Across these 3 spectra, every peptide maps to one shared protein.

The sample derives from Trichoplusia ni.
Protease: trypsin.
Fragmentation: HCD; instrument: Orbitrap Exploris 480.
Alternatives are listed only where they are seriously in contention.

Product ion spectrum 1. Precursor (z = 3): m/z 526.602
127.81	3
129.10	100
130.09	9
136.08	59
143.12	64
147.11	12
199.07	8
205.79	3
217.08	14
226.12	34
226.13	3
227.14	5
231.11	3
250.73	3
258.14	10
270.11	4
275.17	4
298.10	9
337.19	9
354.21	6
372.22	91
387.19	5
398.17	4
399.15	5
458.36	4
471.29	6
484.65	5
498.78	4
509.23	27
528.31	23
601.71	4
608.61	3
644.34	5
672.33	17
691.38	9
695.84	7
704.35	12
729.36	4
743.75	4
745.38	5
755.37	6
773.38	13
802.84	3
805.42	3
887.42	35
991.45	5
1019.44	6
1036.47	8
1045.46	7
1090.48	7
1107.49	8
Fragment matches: 129.10 y1-H2O, 130.09 y1-NH3, 136.08 Y immonium, 143.12 a1, 147.11 y1, 226.12 int(PQ), 258.14 y2-NH3, 275.17 y2, 354.21 y3-H2O, 372.22 y3, 387.19 b6++, 471.29 y4, 528.31 y5, 644.34 a5, 672.33 b5, 691.38 y6, 695.84 y12-NH3++, 704.35 y12++, 745.38 a6, 755.37 b6-H2O, 773.38 b6, 805.42 y7, 887.42 b7, 1090.48 b9-NH3
Possible peptides: {"(cam)-LTRDETNYGVPQK": "85%"}

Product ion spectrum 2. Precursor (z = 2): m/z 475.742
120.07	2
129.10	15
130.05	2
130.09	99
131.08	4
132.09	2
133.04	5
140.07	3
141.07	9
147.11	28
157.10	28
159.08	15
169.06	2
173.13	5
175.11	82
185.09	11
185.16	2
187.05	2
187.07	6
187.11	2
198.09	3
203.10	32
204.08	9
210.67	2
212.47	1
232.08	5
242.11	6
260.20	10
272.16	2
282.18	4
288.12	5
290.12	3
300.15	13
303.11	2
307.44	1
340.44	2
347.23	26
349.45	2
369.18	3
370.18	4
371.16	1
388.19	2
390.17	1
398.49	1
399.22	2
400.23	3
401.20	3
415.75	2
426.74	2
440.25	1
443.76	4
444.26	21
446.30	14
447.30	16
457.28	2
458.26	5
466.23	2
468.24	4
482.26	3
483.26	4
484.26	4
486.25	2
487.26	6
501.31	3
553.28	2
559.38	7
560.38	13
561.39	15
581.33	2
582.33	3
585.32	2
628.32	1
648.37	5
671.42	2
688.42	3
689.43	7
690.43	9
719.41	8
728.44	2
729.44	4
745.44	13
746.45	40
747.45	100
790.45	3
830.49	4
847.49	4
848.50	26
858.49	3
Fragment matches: 129.10 y1-H2O, 130.09 y1-NH3, 133.04 a1, 147.11 y1, 204.08 a2, 232.08 b2, 242.11 int(GPS), 260.20 y2, 303.11 b3, 347.23 y3, 501.31 y5, 648.37 y6, 719.41 y7, 790.45 y8
Possible peptides: {"C(cam)AAFGPSIK": "99%"}

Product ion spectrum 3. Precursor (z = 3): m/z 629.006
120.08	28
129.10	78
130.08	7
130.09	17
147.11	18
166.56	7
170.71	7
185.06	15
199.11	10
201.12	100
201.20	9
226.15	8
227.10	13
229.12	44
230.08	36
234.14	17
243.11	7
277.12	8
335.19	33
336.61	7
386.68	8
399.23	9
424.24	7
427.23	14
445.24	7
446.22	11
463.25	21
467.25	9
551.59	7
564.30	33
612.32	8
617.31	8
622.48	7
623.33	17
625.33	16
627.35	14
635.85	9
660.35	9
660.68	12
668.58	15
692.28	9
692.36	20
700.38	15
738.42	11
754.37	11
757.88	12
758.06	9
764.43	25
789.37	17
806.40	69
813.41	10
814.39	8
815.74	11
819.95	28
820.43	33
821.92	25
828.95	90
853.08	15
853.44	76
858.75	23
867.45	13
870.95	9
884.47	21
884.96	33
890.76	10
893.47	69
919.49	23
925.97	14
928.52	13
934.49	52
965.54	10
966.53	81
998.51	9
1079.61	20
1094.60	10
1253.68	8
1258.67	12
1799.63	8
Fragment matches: 129.10 y1-H2O, 130.09 y1-NH3, 147.11 y1, 199.11 int(PE-CO), 201.12 a2, 227.10 int(PE), 229.12 b2, 234.14 y2, 243.11 int(NQ), 335.19 y3, 399.23 int(ELR), 427.23 b7++, 445.24 y4-H2O, 446.22 y4-NH3, 463.25 y4, 564.30 y5, 623.33 prec-NH3+++, 627.35 b5, 692.36 y6, 764.43 y13++, 789.37 y7-NH3, 806.40 y7, 819.95 y14-H2O++, 820.43 y14-NH3++, 828.95 y14++, 853.44 b7, 884.47 y15-H2O++, 884.96 y15-NH3++, 893.47 y15++, 919.49 y8, 966.53 b8, 1079.61 b9, 1258.67 y11
Possible peptides: {"VEELRPEIINQTQTSK": "99%"}

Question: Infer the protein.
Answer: Small ribosomal subunit protein RACK1 (LOC113499550, A0A7E5W5F8).

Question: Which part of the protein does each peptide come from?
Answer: LTRDETNYGVPQK (45-57), CAAFGPSIK (249-257), VEELRPEIINQTQTSK (267-282).

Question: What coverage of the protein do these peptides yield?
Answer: Of the 319 residues in the protein, the peptides cover 38, or 12%.